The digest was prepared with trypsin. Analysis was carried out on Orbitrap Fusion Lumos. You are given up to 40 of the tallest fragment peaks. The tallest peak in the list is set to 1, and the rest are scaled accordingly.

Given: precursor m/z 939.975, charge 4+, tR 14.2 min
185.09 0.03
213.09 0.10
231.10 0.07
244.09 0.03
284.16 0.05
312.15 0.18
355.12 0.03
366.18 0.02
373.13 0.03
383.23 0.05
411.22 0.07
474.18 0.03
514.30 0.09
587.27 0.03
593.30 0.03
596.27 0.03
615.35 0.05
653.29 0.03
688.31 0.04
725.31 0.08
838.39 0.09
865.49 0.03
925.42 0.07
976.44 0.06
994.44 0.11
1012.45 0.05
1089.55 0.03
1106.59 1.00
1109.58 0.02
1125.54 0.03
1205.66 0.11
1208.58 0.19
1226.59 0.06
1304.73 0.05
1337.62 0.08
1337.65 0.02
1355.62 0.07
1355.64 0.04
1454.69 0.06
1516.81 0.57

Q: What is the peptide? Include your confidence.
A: VEHTEELSSITEVVTTEENIPDVVPGSHLTPIER - 99%

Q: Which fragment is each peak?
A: 185.09 PD-CO internal, 213.09 PD internal, 231.10 TE internal, 244.09 EN internal, 312.15 PDV internal, 355.12 EEN-H2O internal, 366.18 b3+, 373.13 EEN internal, 411.22 PDVV internal, 474.18 TEEN internal, 514.30 y4+, 593.30 PGSHLT internal, 596.27 b5+, 615.35 y5+, 725.31 b6+, 838.39 b7+, 865.49 y7+, 925.42 b8+, 994.44 b9-H2O+, 1012.45 b9+, 1089.55 y10-NH3+, 1106.59 y10+, 1125.54 b10+, 1205.66 y11+, 1208.58 b11-H2O+, 1226.59 b11+, 1304.73 y12+, 1337.62 b12-H2O+, 1355.64 b12+, 1454.69 b13+, 1516.81 y14+